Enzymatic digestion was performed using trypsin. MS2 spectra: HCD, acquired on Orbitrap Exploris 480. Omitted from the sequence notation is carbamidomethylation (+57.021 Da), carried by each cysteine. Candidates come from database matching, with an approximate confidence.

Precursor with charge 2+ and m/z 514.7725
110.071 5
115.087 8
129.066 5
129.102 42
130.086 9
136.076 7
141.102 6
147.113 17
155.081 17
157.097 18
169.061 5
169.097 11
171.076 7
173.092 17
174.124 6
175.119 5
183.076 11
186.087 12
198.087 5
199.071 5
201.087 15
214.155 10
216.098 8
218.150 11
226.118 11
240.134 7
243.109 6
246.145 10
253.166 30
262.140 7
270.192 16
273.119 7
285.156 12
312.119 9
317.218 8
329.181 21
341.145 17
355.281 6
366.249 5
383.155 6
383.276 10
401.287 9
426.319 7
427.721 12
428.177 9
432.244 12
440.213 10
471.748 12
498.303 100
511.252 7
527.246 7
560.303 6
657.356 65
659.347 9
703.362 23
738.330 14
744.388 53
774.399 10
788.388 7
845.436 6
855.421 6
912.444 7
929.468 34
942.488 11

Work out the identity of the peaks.
147.113 = y1, 218.150 = y2, 317.218 = y3, 432.244 = y4, 560.303 = y5, 657.356 = y6, 329.181 = y6^2, 744.388 = y7, 929.468 = y9, 157.097 = b2, 285.156 = b3, 130.086 = y1-17, 855.421 = y8-17, 427.721 = y8-18^2, 912.444 = y9-17, 129.102 = a2, 273.119 = internal-GQS, 341.145 = internal-PQD, 428.177 = internal-SPQD, 440.213 = internal-PQDV, 511.252 = internal-PQDVA

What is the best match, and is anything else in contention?
- VGQSPQDVAK, probability 99%

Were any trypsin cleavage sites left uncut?
No missed sites.